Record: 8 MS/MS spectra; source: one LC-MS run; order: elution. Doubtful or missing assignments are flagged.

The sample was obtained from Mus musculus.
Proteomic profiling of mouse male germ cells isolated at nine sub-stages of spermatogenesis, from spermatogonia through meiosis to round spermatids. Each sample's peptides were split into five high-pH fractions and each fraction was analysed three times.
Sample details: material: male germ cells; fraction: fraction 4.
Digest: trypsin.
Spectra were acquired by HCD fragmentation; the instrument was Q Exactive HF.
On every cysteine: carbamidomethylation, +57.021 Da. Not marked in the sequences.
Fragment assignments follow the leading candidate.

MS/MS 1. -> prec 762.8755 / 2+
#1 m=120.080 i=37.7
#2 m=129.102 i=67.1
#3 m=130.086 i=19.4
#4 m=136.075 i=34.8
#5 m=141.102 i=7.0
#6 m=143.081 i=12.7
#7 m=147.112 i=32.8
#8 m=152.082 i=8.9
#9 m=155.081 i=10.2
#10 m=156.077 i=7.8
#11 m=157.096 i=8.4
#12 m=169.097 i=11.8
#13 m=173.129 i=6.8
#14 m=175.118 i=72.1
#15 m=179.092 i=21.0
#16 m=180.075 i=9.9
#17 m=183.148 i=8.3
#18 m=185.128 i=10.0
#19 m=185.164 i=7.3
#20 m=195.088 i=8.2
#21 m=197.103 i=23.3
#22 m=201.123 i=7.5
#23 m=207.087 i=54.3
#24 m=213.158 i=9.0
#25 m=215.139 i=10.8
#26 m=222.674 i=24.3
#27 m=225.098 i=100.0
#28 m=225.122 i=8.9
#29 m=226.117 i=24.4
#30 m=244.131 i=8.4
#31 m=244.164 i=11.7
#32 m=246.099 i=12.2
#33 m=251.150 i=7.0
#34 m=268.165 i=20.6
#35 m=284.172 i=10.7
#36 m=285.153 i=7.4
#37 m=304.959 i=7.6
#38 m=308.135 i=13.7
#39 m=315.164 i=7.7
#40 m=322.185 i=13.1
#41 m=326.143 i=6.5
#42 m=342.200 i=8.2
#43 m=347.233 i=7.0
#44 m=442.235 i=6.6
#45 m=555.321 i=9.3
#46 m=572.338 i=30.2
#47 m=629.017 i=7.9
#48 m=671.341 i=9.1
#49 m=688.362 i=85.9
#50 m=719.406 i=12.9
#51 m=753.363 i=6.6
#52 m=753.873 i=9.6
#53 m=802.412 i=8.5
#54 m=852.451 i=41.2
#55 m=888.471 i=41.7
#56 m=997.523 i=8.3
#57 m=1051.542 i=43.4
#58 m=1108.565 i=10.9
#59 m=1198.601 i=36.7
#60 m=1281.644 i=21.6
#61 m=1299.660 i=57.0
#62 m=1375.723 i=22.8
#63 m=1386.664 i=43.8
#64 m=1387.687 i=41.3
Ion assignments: 175.12 y1+ +R | 688.36 y6+ | 888.47 y8+ +SL | 1051.54 y9+ +Y | 1198.60 y10+ +F | 1299.66 y11+ +T | 1386.66 y12+ +S | 225.10 b2+ +HS | 326.14 b3+ +T | 671.34 y6-NH3+ | 1281.64 y11-H2O+ | 207.09 b2-H2O+ | 308.14 b3-H2O+ | 197.10 a2+ | 753.36 precursor-H2O++ | 753.87 precursor-NH3++ | 173.13 internal SL-CO | 201.12 internal SL | 120.08 imm(F) | 136.08 imm(Y)
Matches:
#1 HSTFYSLPSSLER via the M+1 peak | confident
Bond coverage: 7 of 12; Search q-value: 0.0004; Residues whose order the peaks leave open: S6-L7, P8-E12

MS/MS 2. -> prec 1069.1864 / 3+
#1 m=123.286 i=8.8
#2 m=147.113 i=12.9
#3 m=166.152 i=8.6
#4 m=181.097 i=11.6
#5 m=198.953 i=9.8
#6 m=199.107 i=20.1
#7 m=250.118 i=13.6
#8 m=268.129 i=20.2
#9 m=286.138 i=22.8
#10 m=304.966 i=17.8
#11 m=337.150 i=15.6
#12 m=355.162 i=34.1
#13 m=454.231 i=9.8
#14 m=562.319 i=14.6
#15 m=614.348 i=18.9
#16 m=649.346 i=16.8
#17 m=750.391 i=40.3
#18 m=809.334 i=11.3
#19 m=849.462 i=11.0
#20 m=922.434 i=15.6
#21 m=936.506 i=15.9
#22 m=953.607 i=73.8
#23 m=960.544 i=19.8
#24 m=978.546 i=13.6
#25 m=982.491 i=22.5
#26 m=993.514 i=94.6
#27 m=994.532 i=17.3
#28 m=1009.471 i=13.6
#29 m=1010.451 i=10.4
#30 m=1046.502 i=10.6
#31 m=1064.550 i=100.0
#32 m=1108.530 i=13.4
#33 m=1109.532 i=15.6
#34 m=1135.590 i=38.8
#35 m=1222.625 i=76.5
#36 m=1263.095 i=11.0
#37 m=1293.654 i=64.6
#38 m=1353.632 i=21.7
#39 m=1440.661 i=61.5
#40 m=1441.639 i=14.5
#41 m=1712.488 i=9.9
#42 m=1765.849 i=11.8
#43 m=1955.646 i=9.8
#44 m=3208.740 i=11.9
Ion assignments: 147.11 y1+ +K | 562.32 y5+ | 649.35 y6+ +S | 750.39 y7+ +T | 849.46 y8+ +V | 936.51 y9+ +S | 993.51 y10+ +G | 1064.55 y11+ +A | 1135.59 y12+ +A | 1222.63 y13+ +S | 1293.65 y14+ +A | 922.43 b8+ | 1009.47 b9+ +S | 1108.53 b10+ +V | 1353.63 b13+ +SSA | 1440.66 b14+ +S | 181.10 internal PT-H2O | 199.11 internal PT | 268.13 internal SPT-H2O | 286.14 internal SPT | 1109.53 b10+ isotope
Matches:
#1 NQENVSHLSVSSASPTSSVASAAGSVTSSSLQK via the M+1 peak | confident
Bond coverage: 16 of 32; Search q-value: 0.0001; Residues whose order the peaks leave open: N1-L8, S11-A13, P15-V19, S29-Q32

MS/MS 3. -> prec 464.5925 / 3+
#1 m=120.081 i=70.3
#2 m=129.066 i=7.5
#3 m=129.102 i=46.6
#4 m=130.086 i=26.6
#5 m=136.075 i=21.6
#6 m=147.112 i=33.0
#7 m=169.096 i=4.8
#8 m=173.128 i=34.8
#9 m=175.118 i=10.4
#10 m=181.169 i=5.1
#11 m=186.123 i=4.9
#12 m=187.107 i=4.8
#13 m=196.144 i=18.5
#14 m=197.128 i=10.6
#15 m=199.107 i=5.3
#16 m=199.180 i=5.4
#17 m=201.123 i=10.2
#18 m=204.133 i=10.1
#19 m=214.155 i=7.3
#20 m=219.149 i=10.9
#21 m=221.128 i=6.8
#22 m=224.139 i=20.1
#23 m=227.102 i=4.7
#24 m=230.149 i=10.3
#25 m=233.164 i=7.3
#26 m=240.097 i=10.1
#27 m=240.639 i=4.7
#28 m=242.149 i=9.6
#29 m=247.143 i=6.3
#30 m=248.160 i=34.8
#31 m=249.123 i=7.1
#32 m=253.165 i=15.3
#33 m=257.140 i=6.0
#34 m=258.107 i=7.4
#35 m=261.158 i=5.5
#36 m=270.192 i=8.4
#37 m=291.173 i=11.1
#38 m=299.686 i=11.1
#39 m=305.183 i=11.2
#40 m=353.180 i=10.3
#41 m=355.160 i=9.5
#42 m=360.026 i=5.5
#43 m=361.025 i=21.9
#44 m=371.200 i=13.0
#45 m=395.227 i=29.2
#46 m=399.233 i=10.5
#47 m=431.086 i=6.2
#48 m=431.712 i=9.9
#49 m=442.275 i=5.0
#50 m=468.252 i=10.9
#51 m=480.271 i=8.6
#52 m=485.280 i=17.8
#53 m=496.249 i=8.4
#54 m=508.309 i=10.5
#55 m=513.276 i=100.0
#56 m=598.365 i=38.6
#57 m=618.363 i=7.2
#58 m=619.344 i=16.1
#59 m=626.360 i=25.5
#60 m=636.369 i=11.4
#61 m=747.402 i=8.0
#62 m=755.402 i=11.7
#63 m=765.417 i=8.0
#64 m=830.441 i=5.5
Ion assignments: 147.11 y1+ +K | 248.16 y2+ +T | 395.23 y3+ +F | 508.31 y4+ +L | 636.37 y5+ +Q | 765.42 y6+ +E | 270.19 b2+ +LR | 399.23 b3+ +E | 513.28 b4+ +N | 257.14 b4++ | 626.36 b5+ +I | 755.40 b6+ +E | 129.10 y1-H2O+ | 130.09 y1-NH3+ | 230.15 y2-H2O+ | 618.36 y5-H2O+ | 619.34 y5-NH3+ | 747.40 y6-H2O+ | 253.17 b2-NH3+ | 496.25 b4-NH3+ | 485.28 a4+ | 598.37 a5+ | 214.16 internal QL-CO | 221.13 internal FT-CO | 233.16 internal LF-CO | 240.10 internal EQ-H2O | 242.15 internal QL | 249.12 internal FT | 258.11 internal EQ | 261.16 internal LF | 120.08 imm(F)
Matches:
#1 LRENIEQLFTK via the M+1 peak | confident
Bond coverage: 9 of 10; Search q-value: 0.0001; Residues whose order the peaks leave open: L1-R2

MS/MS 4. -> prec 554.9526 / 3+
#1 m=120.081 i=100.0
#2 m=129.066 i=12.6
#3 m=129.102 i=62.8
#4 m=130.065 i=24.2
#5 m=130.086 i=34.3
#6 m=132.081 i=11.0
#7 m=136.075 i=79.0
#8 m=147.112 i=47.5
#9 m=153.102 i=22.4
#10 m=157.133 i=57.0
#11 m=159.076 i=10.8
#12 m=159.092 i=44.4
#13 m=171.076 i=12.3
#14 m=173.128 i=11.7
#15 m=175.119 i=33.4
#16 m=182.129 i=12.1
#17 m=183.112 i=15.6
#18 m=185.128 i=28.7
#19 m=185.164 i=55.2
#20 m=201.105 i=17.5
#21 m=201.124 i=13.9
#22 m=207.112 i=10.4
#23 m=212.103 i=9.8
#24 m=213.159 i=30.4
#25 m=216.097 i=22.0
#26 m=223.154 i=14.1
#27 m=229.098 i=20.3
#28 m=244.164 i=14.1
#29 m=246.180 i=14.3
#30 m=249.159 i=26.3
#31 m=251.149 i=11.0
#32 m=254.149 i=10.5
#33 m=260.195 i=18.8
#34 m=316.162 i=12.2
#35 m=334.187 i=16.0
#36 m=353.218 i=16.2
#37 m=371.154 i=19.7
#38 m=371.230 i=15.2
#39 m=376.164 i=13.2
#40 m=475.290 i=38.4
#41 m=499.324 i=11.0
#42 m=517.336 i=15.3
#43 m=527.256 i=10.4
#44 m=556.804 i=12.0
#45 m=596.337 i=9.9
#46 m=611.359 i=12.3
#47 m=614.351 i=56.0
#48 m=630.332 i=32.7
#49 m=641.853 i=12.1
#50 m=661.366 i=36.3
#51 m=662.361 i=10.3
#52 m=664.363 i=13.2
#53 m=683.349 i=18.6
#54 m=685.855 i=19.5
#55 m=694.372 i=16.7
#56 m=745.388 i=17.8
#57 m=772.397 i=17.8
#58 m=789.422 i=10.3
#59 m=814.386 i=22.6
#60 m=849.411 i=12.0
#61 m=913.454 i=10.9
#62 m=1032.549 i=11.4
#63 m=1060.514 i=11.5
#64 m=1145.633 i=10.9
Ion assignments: 147.11 y1+ +K | 260.20 y2+ +L | 475.29 y4+ +SQ | 661.37 y5+ +W | 789.42 y6+ +Q | 499.32 b5+ | 614.35 b6+ +N[Deamidated] | 745.39 b7+ +M | 129.10 y1-H2O+ | 130.09 y1-NH3+ | 371.23 y3-NH3+ | 772.40 y6-NH3+ | 596.34 b6-H2O+ | 159.09 imm(W)
Matches:
#1 KGISLN[Deamidated]MEQWSQLK | confident
Bond coverage: 8 of 13; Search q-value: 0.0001; Residues whose order the peaks leave open: K1-L5, S11-Q12

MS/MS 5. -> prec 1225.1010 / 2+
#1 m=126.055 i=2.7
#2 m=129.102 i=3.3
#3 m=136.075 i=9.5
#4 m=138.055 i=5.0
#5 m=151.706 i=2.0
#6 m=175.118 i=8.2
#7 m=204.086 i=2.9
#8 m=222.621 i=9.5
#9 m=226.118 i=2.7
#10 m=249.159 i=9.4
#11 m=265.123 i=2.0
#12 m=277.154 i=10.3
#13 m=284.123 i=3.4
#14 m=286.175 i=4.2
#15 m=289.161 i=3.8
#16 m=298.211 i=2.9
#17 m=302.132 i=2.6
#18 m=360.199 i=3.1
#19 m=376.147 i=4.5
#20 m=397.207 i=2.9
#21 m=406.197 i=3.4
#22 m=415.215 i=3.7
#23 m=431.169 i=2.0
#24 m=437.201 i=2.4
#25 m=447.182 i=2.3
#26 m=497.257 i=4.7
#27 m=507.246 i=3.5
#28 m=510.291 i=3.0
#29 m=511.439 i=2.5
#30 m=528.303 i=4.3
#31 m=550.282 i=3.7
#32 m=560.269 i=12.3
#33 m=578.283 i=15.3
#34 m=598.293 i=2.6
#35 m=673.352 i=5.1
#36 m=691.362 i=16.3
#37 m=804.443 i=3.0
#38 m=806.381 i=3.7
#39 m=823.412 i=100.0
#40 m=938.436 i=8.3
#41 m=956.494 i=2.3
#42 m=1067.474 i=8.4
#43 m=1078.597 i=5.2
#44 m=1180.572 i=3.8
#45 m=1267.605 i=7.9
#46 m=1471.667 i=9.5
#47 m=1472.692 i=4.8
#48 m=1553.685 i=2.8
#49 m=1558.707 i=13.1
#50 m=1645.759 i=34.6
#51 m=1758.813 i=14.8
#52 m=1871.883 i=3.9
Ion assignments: 175.12 y1+ +R | 289.16 y2+ +N | 360.20 y3+ +A | 497.26 y4+ +H | 823.41 y7+ +PQT | 938.44 y8+ +D | 1067.47 y9+ +E | 1180.57 y10+ +L | 1267.61 y11+ +S | 1471.67 y13+ +GF | 1558.71 y14+ +S | 1645.76 y15+ +S | 1758.81 y16+ +L | 277.15 b2+ +LY | 406.20 b3+ +E | 507.25 b4+ +T | 578.28 b5+ +A | 691.36 b6+ +L | 804.44 b7+ +L | 806.38 y7-NH3+ | 560.27 b5-H2O+ | 673.35 b6-H2O+ | 249.16 a2+ | 550.28 a5+ | 226.12 internal PQ | 284.12 internal ETA-H2O | 286.18 internal TAL | 298.21 internal ALL | 302.13 internal ETA | 415.22 internal ETAL | 136.08 imm(Y)
Matches:
#1 LYETALLSSGFSLEDPQTHANR | confident
Bond coverage: 17 of 21; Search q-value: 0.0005; Specificity: one end was not made by the enzyme; Residues whose order the peaks leave open: L1-Y2, G10-F11, P16-T18

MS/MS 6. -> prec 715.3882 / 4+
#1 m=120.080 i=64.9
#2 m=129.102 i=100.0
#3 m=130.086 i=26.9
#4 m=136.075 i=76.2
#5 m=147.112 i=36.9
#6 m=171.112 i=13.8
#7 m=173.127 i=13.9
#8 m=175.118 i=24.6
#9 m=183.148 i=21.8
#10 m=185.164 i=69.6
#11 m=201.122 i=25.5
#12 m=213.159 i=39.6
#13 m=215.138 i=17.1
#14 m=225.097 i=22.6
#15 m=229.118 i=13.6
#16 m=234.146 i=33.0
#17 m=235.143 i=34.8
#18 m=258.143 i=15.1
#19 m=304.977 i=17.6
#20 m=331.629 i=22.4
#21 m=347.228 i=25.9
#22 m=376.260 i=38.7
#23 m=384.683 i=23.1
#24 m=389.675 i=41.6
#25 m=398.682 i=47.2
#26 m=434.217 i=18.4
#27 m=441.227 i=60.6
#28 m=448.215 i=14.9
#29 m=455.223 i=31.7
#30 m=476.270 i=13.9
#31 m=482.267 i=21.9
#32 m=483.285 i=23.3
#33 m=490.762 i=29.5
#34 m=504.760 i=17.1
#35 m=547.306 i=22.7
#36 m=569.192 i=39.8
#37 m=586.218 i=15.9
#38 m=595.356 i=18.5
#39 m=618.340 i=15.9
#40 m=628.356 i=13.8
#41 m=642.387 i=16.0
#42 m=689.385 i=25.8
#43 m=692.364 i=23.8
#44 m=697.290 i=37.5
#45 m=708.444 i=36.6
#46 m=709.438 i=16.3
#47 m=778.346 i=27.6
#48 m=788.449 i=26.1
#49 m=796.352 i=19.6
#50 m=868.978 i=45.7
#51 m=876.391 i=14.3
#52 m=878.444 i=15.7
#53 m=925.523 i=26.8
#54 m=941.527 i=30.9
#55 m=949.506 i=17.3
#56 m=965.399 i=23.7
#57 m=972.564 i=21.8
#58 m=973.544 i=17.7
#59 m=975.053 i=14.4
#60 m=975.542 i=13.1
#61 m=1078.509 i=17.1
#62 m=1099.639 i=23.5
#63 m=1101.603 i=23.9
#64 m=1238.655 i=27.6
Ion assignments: 147.11 y1+ +K | 234.15 y2+ +S | 347.23 y3+ +L | 476.27 y4+ +E | 547.31 y5+ +A | 618.34 y6+ +A | 689.39 y7+ +A | 788.45 y8+ +V | 972.56 y10+ +AL | 1101.60 y11+ +E | 1238.66 y12+ +H | 868.98 y18++ | 925.52 y19++ +I | 975.05 y20++ +V | 225.10 b2+ +HS | 569.19 b5+ +DND | 697.29 b6+ +K | 796.35 b7+ +V | 398.68 b7++ | 455.22 b8++ +I | 504.76 b9++ +V | 129.10 y1-H2O+ | 130.09 y1-NH3+ | 778.35 b7-H2O+ | 389.68 b7-H2O++ | 258.14 internal GVT
Matches:
#1 HSDNDKVIVIGAGVTLHEALVAAAELSK via the M+1 peak | confident
Bond coverage: 18 of 27; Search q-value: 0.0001; Residues whose order the peaks leave open: H1-S2, D3-D5, G11-L16, A19-L20

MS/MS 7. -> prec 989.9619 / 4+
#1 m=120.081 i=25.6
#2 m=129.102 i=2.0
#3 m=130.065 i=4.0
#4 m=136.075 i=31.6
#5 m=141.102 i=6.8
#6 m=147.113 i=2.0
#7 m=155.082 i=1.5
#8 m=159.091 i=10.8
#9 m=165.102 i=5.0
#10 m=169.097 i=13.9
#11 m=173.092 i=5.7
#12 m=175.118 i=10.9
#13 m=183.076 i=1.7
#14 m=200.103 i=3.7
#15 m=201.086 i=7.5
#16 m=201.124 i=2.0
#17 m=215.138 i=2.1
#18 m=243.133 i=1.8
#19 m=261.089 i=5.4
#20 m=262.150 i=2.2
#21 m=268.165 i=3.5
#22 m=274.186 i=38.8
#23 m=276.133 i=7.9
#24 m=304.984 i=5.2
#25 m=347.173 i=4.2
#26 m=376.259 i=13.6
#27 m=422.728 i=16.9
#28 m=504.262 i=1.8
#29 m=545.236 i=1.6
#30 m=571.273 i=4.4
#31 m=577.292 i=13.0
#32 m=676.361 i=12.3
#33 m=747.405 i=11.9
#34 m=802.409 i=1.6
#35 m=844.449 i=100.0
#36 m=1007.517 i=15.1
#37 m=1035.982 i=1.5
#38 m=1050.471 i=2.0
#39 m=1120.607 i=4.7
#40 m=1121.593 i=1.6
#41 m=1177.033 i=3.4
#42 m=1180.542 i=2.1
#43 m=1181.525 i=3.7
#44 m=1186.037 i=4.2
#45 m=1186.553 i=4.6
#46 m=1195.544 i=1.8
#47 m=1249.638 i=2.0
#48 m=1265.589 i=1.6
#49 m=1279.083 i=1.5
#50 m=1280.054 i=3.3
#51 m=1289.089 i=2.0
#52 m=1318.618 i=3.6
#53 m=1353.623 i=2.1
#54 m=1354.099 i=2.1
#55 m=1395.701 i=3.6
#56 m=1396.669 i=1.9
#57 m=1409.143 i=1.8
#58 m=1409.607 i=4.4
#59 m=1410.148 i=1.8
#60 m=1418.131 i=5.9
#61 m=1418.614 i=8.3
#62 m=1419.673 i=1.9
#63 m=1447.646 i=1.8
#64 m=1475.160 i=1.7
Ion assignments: 175.12 y1+ +R | 274.19 y2+ +V | 577.29 y5+ +STD | 676.36 y6+ +V | 747.41 y7+ +A | 844.45 y8+ +P | 422.73 y8++ | 1007.52 y9+ +Y | 504.26 y9++ | 1120.61 y10+ +L | 1249.64 y11+ +E | 201.09 b2+ +EA | 1180.54 b10+ | 1418.13 b24++ | 183.08 b2-H2O+ | 545.24 b5-H2O+ | 1186.04 b21-H2O++ | 1279.08 b22-H2O++ | 1409.61 b24-NH3++ | 173.09 a2+ | 141.10 internal PA-CO | 169.10 internal PA | 215.14 internal EL-CO | 243.13 internal EL | 261.09 internal ME | 268.17 internal PAV | 276.13 internal FQ | 347.17 internal AFQ | 571.27 internal PAVSTD | 120.08 imm(F) | 136.08 imm(Y) | 159.09 imm(W)
Matches:
#1 EAFQSFLDELHETGQLHSMSTWMELYPAVSTDVR via the M+2 peak | leaning
#2 EAFQSFLDELHETGQ[Deamidated]LHSMSTWMELYPAVSTDVR via the M+1 peak | doubtful
Either deamidation, or the instrument picked a heavier isotope.

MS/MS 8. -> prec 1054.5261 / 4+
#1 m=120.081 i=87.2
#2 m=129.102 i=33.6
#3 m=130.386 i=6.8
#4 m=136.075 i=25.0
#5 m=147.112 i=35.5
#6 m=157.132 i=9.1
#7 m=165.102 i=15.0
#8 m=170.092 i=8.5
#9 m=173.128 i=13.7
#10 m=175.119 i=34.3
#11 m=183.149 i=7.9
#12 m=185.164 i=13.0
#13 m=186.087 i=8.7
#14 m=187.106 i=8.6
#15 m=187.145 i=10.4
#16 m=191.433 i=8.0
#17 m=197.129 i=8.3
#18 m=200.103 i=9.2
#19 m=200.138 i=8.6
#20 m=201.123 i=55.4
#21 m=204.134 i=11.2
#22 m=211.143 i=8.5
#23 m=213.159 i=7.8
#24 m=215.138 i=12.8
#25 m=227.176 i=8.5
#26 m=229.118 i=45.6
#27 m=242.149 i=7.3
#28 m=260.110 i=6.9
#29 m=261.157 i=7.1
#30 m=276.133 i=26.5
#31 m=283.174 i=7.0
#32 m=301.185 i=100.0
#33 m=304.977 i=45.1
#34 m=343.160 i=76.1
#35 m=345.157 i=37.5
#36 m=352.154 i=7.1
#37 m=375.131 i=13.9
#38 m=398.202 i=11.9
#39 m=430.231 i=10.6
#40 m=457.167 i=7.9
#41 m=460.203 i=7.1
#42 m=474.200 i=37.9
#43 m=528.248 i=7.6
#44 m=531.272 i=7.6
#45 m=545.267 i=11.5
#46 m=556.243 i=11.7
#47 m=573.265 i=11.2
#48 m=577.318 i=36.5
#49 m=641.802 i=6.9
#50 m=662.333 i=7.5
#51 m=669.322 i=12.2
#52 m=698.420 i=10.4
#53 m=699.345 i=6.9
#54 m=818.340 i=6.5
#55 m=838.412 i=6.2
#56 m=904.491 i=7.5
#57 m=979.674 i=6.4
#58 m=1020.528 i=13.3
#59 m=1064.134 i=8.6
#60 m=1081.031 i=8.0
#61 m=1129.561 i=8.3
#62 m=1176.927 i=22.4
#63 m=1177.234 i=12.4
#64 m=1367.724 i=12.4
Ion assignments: 147.11 y1+ +K | 204.13 y2+ +G | 301.19 y3+ +P | 430.23 y4+ +E | 531.27 y5+ +T | 1020.53 y9+ | 1367.72 y12+ +SFL | 229.12 b2+ +VE | 343.16 b3+ +N | 474.20 b4+ +M | 573.27 b5+ +V | 129.10 y1-H2O+ | 187.11 y2-NH3+ | 283.17 y3-H2O+ | 457.17 b4-NH3+ | 556.24 b5-NH3+ | 669.32 b6-NH3+ | 201.12 a2+ | 183.15 internal IP-CO | 185.16 internal VI-CO | 186.09 internal QG | 187.15 internal LT-CO | 197.13 internal LT-H2O | 211.14 internal IP | 213.16 internal VI | 215.14 internal LT | 242.15 internal QL | 261.16 internal FL | 276.13 internal FQ | 345.16 internal NMV | 375.13 internal ENM | 120.08 imm(F)
Matches:
#1 VENMVIPTQGHFGISAATGGLADDHDVLSFLTFQLTEPGK via the M+2 peak | fairly confident
Bond coverage: 11 of 39; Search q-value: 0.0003; Residues whose order the peaks leave open: V1-E2, I6-L28, S29-L31, T32-L35